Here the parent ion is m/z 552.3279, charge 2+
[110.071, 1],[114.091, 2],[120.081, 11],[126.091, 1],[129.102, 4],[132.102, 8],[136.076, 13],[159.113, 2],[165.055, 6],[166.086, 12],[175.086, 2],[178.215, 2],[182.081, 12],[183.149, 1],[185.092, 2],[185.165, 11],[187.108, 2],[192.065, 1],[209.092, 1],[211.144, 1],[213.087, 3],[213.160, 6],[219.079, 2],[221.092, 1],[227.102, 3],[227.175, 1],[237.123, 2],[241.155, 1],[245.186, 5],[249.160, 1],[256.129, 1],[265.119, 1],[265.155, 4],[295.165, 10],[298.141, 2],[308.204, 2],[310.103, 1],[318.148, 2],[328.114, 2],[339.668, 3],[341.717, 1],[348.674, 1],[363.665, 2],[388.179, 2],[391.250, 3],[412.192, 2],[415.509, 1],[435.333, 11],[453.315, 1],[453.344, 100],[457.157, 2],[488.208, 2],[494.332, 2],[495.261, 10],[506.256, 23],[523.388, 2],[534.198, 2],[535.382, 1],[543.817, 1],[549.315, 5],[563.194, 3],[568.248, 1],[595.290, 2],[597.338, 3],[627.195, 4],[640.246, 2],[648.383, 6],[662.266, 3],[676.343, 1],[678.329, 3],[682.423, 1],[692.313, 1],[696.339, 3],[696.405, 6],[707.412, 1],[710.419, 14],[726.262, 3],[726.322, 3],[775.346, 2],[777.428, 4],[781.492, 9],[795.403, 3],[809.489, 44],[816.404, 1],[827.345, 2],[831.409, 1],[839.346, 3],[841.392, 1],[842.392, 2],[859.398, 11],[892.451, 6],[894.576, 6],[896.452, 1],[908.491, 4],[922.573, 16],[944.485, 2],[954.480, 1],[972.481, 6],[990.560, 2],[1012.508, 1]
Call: IPRETLVLY, probability 0.99
Chemical formula: C52H86N12O14; Mass error: +2.4 ppm; Bond coverage: 6 of 8; Protein's organism: Homo sapiens; Residues the ladder does not order: R3-T5
Assignments: y1 at 182.081, y2 at 295.165, y8 at 990.560, b2 at 211.144, b5 at 597.338, b6 at 710.419, b7 at 809.489, b8 at 922.573, a2 at 183.149, a6 at 682.423, a7 at 781.492, a8 at 894.576, prec-NH3(2+) at 543.817, internal-PRETLV at 696.405, Y immonium at 136.076

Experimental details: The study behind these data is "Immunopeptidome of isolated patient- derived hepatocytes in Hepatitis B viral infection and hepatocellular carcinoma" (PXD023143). Sample organism: Homo sapiens. Sample conditions: extract: HLA-I bound peptides (immunoprecipitation). Protease digestion: not performed. Mass spectrometer: Orbitrap Fusion Lumos. Fragmentation method: HCD.